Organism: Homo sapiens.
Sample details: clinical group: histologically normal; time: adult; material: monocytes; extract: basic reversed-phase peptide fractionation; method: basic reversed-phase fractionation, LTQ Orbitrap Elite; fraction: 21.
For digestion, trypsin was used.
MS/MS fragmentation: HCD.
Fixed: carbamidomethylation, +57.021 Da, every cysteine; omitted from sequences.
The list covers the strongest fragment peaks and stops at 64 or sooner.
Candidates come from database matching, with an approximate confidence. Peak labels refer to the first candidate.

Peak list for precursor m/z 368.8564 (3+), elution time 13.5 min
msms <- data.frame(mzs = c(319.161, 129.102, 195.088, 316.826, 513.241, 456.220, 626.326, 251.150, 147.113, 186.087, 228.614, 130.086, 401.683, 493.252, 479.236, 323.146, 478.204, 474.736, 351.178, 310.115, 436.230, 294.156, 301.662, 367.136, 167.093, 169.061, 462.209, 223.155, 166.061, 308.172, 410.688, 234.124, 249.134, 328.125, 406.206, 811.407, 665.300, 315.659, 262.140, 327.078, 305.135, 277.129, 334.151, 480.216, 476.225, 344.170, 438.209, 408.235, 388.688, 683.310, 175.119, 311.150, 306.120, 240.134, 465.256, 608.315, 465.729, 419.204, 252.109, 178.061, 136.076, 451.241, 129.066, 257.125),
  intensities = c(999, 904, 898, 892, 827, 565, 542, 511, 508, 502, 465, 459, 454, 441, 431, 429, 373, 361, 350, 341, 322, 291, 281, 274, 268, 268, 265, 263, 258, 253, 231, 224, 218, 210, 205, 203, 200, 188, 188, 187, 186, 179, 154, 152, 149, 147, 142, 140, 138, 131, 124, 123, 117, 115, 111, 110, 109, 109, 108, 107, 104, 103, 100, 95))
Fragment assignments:
147.113 → y1
262.140 → y2
319.161 → y3
456.220 → y4
228.614 → y4²⁺
513.241 → y5
257.125 → y5²⁺
626.326 → y6
811.407 → y8
406.206 → y8²⁺
474.736 → y9²⁺
316.826 → y9³⁺
294.156 → b2
351.178 → b3
479.236 → b4
130.086 → y1-NH3
438.209 → y4-H2O
608.315 → y6-H2O
465.729 → y9-H2O²⁺
462.209 → b4-NH3
129.102 → a1
451.241 → a4
167.093 → internal-HG-CO
186.087 → internal-GQ
195.088 → internal-HG
252.109 → internal-GHG
308.172 → internal-LGH
310.115 → internal-HGD
323.146 → internal-HGQ
367.136 → internal-GHGD
436.230 → internal-HGQL
Call: [+43.0058]-LHGQLGHGDK, firm, 99%
Modifications: carbamylation on the N-terminus
Chemical formula: C46H73N17O15
Calculated monoisotopic mass: 1103.5472 Da
Precursor error: +0.1 ppm
Bonds covered: 9 of 9
Protein: Serine/threonine-protein kinase Nek9 (NEK9, Q8TD19)
Protein's organism: Homo sapiens